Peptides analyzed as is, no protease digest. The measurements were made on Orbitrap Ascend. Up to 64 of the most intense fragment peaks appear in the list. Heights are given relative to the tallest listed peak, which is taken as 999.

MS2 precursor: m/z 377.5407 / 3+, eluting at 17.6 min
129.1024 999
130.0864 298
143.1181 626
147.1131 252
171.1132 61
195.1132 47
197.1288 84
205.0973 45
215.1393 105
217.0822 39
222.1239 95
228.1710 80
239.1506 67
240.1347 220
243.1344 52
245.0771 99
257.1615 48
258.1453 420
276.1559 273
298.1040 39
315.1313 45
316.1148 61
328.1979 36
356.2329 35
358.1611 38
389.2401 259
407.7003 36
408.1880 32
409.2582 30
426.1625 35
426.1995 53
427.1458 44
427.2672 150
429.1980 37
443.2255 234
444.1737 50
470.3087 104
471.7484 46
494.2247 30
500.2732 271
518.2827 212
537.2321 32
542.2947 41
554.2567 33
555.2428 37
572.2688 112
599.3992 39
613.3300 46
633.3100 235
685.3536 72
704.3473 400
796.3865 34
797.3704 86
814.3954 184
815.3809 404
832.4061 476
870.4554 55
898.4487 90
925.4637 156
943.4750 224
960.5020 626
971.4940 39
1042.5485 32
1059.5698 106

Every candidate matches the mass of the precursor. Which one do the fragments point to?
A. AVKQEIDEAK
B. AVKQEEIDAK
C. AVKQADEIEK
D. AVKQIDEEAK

The peptide is AVKQADEIEK (C).

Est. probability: 99%
Peak assignments: 147.1131 = y1 +K; 276.1559 = y2 +E; 389.2401 = y3 +I; 518.2827 = y4 +E; 633.3100 = y5 +D; 704.3473 = y6 +A; 832.4061 = y7 +Q; 960.5020 = y8 +K; 1059.5698 = y9 +V; 171.1132 = b2 +AV; 427.2672 = b4 +KQ; 613.3300 = b6 +AD; 129.1024 = y1-H2O; 130.0864 = y1-NH3; 258.1453 = y2-H2O; 500.2732 = y4-H2O; 814.3954 = y7-H2O; 815.3809 = y7-NH3; 407.7003 = y7-H2O²⁺; 943.4750 = y8-NH3; 471.7484 = y8-H2O²⁺; 1042.5485 = y9-NH3; 409.2582 = b4-H2O; 143.1181 = a2; 215.1393 = internal-EI-CO; 217.0822 = internal-DE-CO; 228.1710 = internal-VK; 243.1344 = internal-EI; 245.0771 = internal-DE; 257.1615 = internal-KQ; 298.1040 = internal-ADE-H2O; 315.1313 = internal-QAD; 316.1148 = internal-ADE; 328.1979 = internal-KQA; 356.2329 = internal-VKQ; 358.1611 = internal-DEI; 429.1980 = internal-ADEI; 443.2255 = internal-KQAD; 444.1737 = internal-QADE